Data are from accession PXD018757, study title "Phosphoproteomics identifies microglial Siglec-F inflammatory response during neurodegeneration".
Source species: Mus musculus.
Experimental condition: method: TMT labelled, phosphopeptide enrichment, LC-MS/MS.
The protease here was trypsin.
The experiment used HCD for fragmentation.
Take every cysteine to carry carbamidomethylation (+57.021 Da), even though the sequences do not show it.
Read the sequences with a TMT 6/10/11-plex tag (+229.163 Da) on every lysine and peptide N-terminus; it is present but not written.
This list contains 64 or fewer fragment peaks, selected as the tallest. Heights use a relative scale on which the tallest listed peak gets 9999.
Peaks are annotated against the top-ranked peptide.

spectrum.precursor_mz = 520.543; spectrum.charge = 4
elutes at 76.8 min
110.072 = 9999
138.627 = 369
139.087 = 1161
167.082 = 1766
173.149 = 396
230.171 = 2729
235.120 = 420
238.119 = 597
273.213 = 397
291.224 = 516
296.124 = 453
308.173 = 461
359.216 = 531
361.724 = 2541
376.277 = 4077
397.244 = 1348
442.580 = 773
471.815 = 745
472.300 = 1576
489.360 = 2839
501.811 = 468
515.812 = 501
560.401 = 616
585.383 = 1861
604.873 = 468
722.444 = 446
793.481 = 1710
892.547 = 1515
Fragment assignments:
376.277  y1 +K
489.360  y2 +L
560.401  y3 +A
359.216  b1 +E
472.300  b2 +L
585.383  b3 +L
722.444  b4 +H
361.724  b4++
793.481  b5 +A
397.244  b5++
892.547  b6 +V
235.120  internal-HP
308.173  internal-HAV
110.072  immonium H
230.171  whole tag
Candidate peptides: {"ELLHAVHPES[Phospho]PALK": "99%"}
PTMs: phosphorylation on S10 | Molecular formula: C86[13C]8H154N21[15N]2O27P | Cleavages seen: 9 of 13 | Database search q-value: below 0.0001 | Protein match: Phosphatidylinositol-3,5-bisphosphate 3-phosphatase MTMR6 (Mtmr6, Q8VE11) | Protein's organism: Mus musculus | Observed mass: 2078.143 Da | Order not fixed by the main ion series: H7-P11